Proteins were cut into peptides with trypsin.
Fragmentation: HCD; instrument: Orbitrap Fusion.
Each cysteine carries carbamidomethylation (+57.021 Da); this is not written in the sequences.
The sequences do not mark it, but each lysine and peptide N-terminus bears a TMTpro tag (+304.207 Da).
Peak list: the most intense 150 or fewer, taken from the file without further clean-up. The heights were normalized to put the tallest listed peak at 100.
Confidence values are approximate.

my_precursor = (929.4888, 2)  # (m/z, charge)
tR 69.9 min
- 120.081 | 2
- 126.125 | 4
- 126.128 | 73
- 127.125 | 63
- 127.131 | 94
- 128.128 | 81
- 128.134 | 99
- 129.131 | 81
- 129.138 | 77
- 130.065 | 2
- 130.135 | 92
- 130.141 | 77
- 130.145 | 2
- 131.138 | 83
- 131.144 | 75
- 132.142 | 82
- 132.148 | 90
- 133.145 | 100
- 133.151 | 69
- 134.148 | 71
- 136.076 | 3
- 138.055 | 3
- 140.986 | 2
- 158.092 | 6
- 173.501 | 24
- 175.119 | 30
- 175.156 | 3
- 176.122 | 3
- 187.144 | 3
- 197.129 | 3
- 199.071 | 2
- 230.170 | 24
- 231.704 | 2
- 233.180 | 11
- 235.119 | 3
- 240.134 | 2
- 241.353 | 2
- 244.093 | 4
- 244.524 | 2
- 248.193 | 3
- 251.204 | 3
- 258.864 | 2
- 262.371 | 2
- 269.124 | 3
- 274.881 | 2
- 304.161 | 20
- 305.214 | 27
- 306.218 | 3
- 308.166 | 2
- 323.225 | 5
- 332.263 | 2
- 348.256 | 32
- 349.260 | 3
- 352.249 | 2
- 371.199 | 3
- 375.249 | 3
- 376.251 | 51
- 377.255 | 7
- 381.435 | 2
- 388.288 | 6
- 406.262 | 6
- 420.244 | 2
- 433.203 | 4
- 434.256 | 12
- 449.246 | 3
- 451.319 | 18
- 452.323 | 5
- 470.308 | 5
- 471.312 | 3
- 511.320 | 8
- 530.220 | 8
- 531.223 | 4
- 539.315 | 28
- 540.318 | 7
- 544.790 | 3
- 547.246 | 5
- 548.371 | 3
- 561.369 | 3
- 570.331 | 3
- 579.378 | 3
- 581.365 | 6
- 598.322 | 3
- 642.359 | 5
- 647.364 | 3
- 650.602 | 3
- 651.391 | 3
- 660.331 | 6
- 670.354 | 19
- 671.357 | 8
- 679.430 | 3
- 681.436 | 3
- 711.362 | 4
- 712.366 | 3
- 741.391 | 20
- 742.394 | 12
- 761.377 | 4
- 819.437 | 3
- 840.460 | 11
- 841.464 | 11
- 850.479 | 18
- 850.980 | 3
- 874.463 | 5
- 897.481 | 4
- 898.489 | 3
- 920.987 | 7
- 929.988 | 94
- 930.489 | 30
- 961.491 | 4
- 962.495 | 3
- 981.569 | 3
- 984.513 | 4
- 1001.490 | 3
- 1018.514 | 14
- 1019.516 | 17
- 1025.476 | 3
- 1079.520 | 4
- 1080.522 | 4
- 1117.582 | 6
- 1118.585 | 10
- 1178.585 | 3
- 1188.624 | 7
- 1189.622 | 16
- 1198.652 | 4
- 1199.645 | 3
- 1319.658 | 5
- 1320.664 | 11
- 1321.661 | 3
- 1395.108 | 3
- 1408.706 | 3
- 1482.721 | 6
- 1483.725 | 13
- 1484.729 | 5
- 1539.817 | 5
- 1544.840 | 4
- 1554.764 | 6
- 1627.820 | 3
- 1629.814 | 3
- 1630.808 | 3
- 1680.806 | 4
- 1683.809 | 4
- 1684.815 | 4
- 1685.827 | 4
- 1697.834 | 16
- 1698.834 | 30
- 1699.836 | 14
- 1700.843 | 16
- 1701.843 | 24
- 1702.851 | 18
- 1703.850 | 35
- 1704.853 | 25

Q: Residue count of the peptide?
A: 14 amino acid residues.

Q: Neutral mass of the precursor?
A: Result 1856.963 Da; calc: (m/z − 1.00728) × 2.

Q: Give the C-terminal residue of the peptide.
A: Arginine [R].

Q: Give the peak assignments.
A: reporter (126.125), reporter (126.128), reporter (127.125), reporter (127.131), reporter (128.128), reporter (128.134), reporter (129.131), reporter (129.138), reporter (130.135), reporter (130.141), reporter (130.145), reporter (131.138), reporter (131.144), reporter (132.142), reporter (132.148), reporter (133.145), reporter (133.151), reporter (134.148), imm. Y (136.076), y1-NH3 (158.092), y1 (175.119), y1 iso1 (176.122), internal-NE (244.093), y2 (304.161), tag ion (305.214), tag ion iso1 (306.218), a1 (348.256), a1 iso1 (349.260), b1 (376.251), b1 iso1 (377.255), y3 (433.203), a2 (511.320), y4-NH3 (530.220), y4-NH3 iso1 (531.223), b2 (539.315), b2 iso1 (540.318), y4 (547.246), a3 (642.359), y5 (660.331), b3 (670.354), b3 iso1 (671.357), b4 (741.391), b4 iso1 (742.394), y6 (761.377), b5 (840.460), b5 iso1 (841.464), y7 (874.463), b6 (897.481), b6 iso1 (898.489), y8 (961.491), y8 iso1 (962.495), b7 (984.513), y9-NH3 (1001.490), y9 (1018.514), y9 iso1 (1019.516), y10 (1117.582), y11 (1188.624), b9 (1198.652), b9 iso1 (1199.645), y12 (1319.658), y13 (1482.721)

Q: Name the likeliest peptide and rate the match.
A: AYMAVGSLTINEER 99%

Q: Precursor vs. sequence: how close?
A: Referenced to the computed m/z of 929.4886, the error is +0.2 ppm.